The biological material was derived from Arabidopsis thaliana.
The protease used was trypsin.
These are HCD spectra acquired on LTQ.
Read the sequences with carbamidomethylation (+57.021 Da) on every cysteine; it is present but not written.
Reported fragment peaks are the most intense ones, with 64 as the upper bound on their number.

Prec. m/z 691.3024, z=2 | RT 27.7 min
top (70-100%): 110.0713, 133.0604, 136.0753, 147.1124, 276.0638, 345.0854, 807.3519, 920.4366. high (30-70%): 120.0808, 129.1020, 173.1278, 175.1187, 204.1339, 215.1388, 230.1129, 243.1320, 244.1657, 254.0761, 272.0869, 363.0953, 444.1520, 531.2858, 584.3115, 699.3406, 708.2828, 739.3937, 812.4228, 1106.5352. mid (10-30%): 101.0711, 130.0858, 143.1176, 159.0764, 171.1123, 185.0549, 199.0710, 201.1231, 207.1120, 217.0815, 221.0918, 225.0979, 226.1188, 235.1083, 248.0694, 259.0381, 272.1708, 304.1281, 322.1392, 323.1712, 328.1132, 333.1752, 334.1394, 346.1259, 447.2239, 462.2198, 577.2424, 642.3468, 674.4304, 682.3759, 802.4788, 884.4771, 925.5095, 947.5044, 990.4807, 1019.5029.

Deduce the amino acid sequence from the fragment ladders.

A neutral mass of 1380.590 Da follows from the precursor at m/z 691.3024 with charge 2+.

y ladder as read from the C-terminus, with water plus a proton (19.018) as the base:
y1 147.1124: +128.0946 = K
y? 333.1752: +186.0628 = a gap that could be W, or A + D, or E + G
y? 462.2198: +129.0446 = E
y? 577.2424: +115.0226 = D
y? 708.2828: +131.0404 = M
y? 807.3519: +99.0691 = V
y? 920.4366: +113.0847 = L/I
y? 1019.5029: +99.0663 = V
y? 1106.5352: +87.0323 = S
From the last y ion to the intact peptide (MH+): 275.06 = a gap that could be C(+57.02) + D

b series, reading in from the N-terminus, initial value a proton (1.007):
b2 276.0638: +275.0565 = a gap that could be C(+57.02) + D
b3 363.0953: +87.0315 = S

Sequence with mass gaps: {275.0565}SVLVMDE{186.0628}K. L is written for L/I.

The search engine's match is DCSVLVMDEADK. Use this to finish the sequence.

- DC(cam): calculated 275.058, observed 275.0565
- AD: calculated 186.064, observed 186.0628
Its calculated mass is 1380.590 Da, and the precursor gives 1380.590.

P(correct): 99%
Annotated peaks: 129.1020: y1-H2O | 130.0858: y1-NH3 | 147.1124: y1 | 248.0694: a2 | 276.0638: b2 | 333.1752: y3 | 345.0854: b3-H2O | 363.0953: b3 | 444.1520: b4-H2O | 462.2198: y4 | 577.2424: y5 | 708.2828: y6 | 807.3519: y7 | 920.4366: y8 | 1019.5029: y9 | 1106.5352: y10